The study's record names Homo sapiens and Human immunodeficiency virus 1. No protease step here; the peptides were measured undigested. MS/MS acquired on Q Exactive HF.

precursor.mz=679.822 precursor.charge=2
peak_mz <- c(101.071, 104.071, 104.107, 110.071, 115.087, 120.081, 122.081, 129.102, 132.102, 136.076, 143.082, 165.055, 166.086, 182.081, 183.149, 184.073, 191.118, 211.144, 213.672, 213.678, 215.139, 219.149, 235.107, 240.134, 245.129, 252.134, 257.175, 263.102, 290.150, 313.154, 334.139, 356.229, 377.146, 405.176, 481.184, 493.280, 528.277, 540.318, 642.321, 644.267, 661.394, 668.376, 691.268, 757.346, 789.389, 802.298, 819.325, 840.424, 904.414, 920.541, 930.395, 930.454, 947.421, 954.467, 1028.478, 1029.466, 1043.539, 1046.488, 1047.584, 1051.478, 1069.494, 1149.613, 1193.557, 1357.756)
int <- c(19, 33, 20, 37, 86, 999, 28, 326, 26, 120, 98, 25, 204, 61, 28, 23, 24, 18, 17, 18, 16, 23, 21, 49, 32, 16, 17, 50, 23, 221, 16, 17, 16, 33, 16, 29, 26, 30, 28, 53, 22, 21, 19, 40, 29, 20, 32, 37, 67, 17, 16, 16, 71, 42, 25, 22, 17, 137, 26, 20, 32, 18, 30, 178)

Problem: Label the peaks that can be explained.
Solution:
mz,ion
166.086,y1 +F
313.154,y2 +F
540.318,y4 +KV
668.376,y5 +Q
840.424,y7 +GD
954.467,y8 +N
1069.494,y9 +D
143.082,b2 +AA
290.150,b3 +F
405.176,b4 +D
691.268,b7 +NGD
819.325,b8 +Q
947.421,b9 +K
1046.488,b10 +V
1193.557,b11 +F
1051.478,y9-18
802.298,b8-17
930.395,b9-17
1028.478,b10-18
1029.466,b10-17
115.087,a2
235.107,internal FD-28
263.102,internal FD
334.139,internal AFD
356.229,internal QKV
377.146,internal FDN
101.071,Q immonium
120.081,F immonium

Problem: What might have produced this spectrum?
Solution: AAFDNGDQKVFF [almost certain, 99%]

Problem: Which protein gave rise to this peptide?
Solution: LisH domain-containing protein ARMC9 (ARMC9, Q7Z3E5, Homo sapiens), residues 64 to 75.

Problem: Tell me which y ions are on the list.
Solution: y1, y2, y4, y5, y7, y8 and y9.

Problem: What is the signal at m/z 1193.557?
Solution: The peak at m/z 1193.557 is the ion b11, which here means the first 11 residues (AAFDNGDQKVF), charge 1+.